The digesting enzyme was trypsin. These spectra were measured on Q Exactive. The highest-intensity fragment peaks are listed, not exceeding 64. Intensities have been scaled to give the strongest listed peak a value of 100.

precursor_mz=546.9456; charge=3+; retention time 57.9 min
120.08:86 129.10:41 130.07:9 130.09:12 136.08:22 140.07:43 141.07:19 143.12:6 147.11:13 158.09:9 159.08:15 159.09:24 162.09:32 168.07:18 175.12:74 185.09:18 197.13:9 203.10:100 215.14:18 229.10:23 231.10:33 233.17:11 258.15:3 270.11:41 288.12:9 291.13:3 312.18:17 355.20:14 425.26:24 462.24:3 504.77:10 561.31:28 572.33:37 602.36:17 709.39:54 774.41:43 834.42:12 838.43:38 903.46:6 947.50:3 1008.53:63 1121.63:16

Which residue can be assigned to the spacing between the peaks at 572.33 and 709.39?
Here the gap is 137.06, a match for histidine (H) with its residue mass of 137.06.

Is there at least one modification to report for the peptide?
No, none.

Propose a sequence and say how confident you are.
1. TEGTELGLEHFLHR	high, 99%

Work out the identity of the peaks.
- y1, 175.12
- y2, 312.18
- y3, 425.26
- y4, 572.33
- y5, 709.39
- y5^2+, 355.20
- y6, 838.43
- y8, 1008.53
- y8^2+, 504.77
- y9, 1121.63
- y9^2+, 561.31
- b2, 231.10
- b3, 288.12
- y1-NH3, 158.09
- b3-H2O, 270.11
- a2, 203.10
- internal GT-H2O, 141.07
- internal GT, 159.08
- immonium F, 120.08

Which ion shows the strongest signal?
Peak m/z 203.10 -> a2: the first 2 residues (TE), charge 1+, minus CO.

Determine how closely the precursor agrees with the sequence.
Calculation gives m/z 546.9460, hence an error of -0.7 ppm.

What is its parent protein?
Spatacsin carboxy-terminus protein (At4g39420, F4JW20), residues 1675 to 1688 (other genes whose proteins hold it: 4).

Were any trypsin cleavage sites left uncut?
The peptide contains none.